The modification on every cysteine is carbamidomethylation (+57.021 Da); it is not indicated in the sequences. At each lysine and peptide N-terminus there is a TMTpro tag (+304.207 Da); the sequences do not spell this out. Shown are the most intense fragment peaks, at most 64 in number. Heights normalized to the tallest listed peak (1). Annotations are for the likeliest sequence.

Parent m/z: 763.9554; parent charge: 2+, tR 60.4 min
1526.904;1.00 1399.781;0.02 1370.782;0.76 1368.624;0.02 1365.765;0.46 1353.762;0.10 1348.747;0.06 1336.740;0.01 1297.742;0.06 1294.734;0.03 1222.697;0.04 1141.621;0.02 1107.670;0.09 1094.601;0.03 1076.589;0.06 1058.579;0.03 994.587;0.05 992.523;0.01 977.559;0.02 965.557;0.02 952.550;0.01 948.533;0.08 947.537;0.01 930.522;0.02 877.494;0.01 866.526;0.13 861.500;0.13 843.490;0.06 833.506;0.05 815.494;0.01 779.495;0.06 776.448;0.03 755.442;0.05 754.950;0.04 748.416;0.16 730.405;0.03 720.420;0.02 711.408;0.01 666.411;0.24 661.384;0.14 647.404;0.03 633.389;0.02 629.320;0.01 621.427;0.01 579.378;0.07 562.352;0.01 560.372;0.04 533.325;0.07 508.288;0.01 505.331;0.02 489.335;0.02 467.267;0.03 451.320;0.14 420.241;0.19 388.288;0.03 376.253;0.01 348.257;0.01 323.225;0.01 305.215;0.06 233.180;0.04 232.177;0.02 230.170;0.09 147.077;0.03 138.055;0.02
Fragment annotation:
451.320	y1 +K
579.378	y2 +Q
666.411	y3 +S
779.495	y4 +I
866.526	y5 +S
994.587	y6 +Q
1107.670	y7 +L
420.241	b1 +D
533.325	b2 +L
661.384	b3 +Q
748.416	b4 +S
861.500	b5 +I
948.533	b6 +S
1076.589	b7 +Q
562.352	y2-NH3
977.559	y6-NH3
730.405	b4-H2O
843.490	b5-H2O
930.522	b6-H2O
1058.579	b7-H2O
505.331	a2
633.389	a3
720.420	a4
833.506	a5
754.950	precursor-H2O^2
755.442	precursor-NH3^2
1526.904	precursor
305.215	tag ion
Sequence: DLQSISQK 99%
Mods: only the fixed ones
Theoretical neutral mass: 1525.8961 Da
Precursor error: +0.1 ppm
Intensity explained: 59%
Protein's organism: Rattus norvegicus
Measured neutral mass: 1525.896 Da

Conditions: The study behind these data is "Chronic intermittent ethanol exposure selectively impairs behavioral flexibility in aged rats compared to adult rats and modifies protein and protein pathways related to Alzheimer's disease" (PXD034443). Organism of origin: Rattus norvegicus. Experimental condition: material: hippocampus; time: young adult (8 weeks old at start); tmt mix: ethanol gavage and water gavage rats; fraction: 5. Protein cleavage by trypsin. For these measurements the instrument was Q Exactive HF.